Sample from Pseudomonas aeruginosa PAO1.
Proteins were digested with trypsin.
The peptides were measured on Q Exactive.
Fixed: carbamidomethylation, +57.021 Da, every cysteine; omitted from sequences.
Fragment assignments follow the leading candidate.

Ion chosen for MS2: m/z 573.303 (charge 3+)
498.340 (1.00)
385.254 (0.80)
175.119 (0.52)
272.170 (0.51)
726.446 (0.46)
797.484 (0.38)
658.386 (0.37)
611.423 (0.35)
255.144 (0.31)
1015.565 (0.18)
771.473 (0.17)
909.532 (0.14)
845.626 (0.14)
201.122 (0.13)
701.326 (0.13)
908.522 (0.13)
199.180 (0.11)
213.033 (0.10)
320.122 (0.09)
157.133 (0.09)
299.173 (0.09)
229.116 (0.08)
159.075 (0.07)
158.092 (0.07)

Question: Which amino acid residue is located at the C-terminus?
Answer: R, arginine.

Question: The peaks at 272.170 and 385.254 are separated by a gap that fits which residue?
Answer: The gap amounts to 113.084; the matching residue is leucine or isoleucine (L/I) at residue mass 113.084.

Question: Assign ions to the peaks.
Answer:
| m/z | ion |
|---|---|
| 175.119 | y1 |
| 272.170 | y2 |
| 385.254 | y3 |
| 498.340 | y4 |
| 611.423 | y5 |
| 726.446 | y6 |
| 797.484 | y7 |
| 1015.565 | y9 |
| 320.122 | b3 |
| 158.092 | y1-NH3 |
| 255.144 | y2-NH3 |
| 159.075 | internal-AS |
| 201.122 | internal-DL-CO |
| 229.116 | internal-DL |

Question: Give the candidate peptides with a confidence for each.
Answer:
  FDGLQAASMADLILPR - near certain

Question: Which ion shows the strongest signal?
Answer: What appears at m/z 498.340 is y4, namely the last 4 residues (ILPR), charge 1+.

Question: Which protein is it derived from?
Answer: Histidinol dehydrogenase (hisD, Q9HVW9), residues 61 to 76.

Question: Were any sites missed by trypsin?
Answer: No.